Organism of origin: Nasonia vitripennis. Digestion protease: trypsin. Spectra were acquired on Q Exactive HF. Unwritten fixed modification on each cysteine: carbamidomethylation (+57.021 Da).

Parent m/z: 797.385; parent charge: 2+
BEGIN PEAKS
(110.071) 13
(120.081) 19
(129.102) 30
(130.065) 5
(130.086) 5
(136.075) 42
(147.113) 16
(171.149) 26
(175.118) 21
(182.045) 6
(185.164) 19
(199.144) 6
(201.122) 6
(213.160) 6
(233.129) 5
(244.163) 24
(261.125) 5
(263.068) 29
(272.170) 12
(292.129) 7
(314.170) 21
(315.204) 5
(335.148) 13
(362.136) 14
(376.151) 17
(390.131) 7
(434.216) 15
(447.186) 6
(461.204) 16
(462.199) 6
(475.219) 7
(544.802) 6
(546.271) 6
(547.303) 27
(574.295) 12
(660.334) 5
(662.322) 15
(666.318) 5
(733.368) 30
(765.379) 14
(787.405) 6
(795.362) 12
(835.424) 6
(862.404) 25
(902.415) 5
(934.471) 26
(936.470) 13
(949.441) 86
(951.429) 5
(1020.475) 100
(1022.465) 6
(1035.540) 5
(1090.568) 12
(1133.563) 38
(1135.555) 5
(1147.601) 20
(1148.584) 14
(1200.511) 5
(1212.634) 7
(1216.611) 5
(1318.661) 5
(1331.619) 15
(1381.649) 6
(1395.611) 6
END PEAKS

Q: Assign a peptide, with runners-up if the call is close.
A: VVDM(ox)LASEADLVCR
Conf.: confident

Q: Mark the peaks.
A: 175.12: y1+ | 335.15: y2+ | 434.22: y3+ | 547.30: y4+ | 662.32: y5+ | 733.37: y6+ | 862.40: y7+ | 949.44: y8+ | 475.22: y8++ | 1020.48: y9+ | 1133.56: y10+ | 1395.61: y12+ | 199.14: b2+ | 314.17: b3+ | 461.20: b4+ | 574.30: b5+ | 1331.62: y12-CH4SO+ | 171.15: a2+ | 765.38: parent-CH4SO++ | 185.16: internal LV-CO | 213.16: internal LV | 233.13: internal M(ox)L-CO | 261.13: internal M(ox)L | 263.07: internal DM(ox) | 362.14: internal VDM(ox) | 376.15: internal DM(ox)L | 447.19: internal DM(ox)LA

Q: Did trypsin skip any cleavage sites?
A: Zero missed sites.

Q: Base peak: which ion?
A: Assignment for m/z 1020.475: y9+, i.e. the last 9 residues (ASEADLVCR), charge 1+.